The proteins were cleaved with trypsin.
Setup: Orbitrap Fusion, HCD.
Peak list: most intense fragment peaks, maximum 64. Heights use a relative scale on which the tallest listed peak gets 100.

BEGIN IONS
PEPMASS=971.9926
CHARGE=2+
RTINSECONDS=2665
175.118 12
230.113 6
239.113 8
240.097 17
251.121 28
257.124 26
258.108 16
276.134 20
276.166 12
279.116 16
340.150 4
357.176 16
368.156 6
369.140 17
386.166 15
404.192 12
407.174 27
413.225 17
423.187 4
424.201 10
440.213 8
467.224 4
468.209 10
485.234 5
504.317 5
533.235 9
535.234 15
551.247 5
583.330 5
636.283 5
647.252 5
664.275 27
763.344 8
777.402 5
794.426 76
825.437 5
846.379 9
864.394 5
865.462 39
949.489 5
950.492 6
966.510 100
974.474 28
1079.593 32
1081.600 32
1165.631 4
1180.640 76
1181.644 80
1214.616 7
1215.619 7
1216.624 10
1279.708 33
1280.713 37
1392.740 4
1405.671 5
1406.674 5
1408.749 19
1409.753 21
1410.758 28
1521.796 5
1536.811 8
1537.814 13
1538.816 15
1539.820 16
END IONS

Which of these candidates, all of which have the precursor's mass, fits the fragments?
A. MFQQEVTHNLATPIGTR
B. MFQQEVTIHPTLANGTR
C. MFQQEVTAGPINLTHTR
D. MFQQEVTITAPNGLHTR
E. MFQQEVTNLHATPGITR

Best fit: D
Match counts for b and y ions: 13 for A, 14 for B, 14 for C, 18 for D and 13 for E.

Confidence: 99%
What each peak is: 175.118 -> y1, 230.113 -> int. QE-CO, 239.113 -> int. HT, 240.097 -> int. QE-H2O, 251.121 -> a2, 257.124 -> int. QQ, 258.108 -> int. QE, 276.134 -> int. FQ, 276.166 -> y2, 279.116 -> b2, 357.176 -> int. QEV, 368.156 -> int. QQE-H2O, 386.166 -> int. QQE, 404.192 -> int. FQQ, 407.174 -> b3, 413.225 -> y3, 485.234 -> int. QQEV, 533.235 -> int. FQQE, 535.234 -> b4, 583.330 -> y5, 636.283 -> a5, 647.252 -> b5-NH3, 664.275 -> b5, 763.344 -> b6, 777.402 -> y7-NH3, 794.426 -> y7, 846.379 -> b7-H2O, 864.394 -> b7, 865.462 -> y8, 949.489 -> y9-NH3, 966.510 -> y9, 1079.593 -> y10, 1180.640 -> y11, 1181.644 -> y11 iso1, 1279.708 -> y12, 1280.713 -> y12 iso1, 1408.749 -> y13, 1409.753 -> y13 iso1, 1410.758 -> y13 iso2, 1536.811 -> y14, 1537.814 -> y14 iso1, 1538.816 -> y14 iso2, 1539.820 -> y14 iso3